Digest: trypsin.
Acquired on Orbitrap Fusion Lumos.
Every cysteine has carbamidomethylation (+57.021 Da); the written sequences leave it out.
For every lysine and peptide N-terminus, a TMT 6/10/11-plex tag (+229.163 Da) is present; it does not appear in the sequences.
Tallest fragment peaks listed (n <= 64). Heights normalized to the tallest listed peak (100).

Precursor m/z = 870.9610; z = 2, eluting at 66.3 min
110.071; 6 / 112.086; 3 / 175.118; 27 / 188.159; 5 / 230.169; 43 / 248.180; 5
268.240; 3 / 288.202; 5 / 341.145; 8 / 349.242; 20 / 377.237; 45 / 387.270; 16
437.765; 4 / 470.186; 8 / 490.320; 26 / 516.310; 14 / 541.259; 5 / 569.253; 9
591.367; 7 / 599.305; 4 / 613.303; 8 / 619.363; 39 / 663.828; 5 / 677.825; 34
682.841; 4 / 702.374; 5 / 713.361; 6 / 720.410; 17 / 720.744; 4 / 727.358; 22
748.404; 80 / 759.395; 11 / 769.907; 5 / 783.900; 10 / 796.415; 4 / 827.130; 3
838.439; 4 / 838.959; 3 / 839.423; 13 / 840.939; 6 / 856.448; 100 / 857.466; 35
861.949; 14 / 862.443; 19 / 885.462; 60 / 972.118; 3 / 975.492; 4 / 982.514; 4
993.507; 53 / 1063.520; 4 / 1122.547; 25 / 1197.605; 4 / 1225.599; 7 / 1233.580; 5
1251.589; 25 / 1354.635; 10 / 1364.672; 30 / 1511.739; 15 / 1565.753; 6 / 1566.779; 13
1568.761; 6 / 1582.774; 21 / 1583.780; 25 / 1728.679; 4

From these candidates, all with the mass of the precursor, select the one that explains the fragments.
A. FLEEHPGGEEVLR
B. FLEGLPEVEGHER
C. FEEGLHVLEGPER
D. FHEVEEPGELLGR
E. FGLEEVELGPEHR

Selected: A, FLEEHPGGEEVLR. Counting the matched b and y ions gives 25 for A, 10 for B, 6 for C, 6 for D and 6 for E.

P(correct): 99%
Marked peaks: imm. H at 110.071 | imm. R-NH3 at 112.086 | y1 at 175.118 | whole tag at 230.169 | y2 at 288.202 | int PGGE at 341.145 | a1 at 349.242 | b1 at 377.237 | y3 at 387.270 | int PGGEE at 470.186 | b2 at 490.320 | y4 at 516.310 | int PGGEEV at 569.253 | a3 at 591.367 | b9^2+ at 613.303 | b3 at 619.363 | b10^2+ at 677.825 | y12^2+ at 682.841 | y6 at 702.374 | a4 at 720.410 | b11^2+ at 727.358 | b4 at 748.404 | y7 at 759.395 | b12^2+ at 783.900 | y8-H2O at 838.439 | y8-NH3 at 839.423 | y8 at 856.448 | a5 at 857.466 | precursor-H2O^2+ at 861.949 | precursor-NH3^2+ at 862.443 | b5 at 885.462 | y9-H2O at 975.492 | b6 at 982.514 | y9 at 993.507 | y10 at 1122.547 | a9 at 1197.605 | b9 at 1225.599 | y11-H2O at 1233.580 | y11 at 1251.589 | b10 at 1354.635 | y12 at 1364.672 | b12 at 1566.779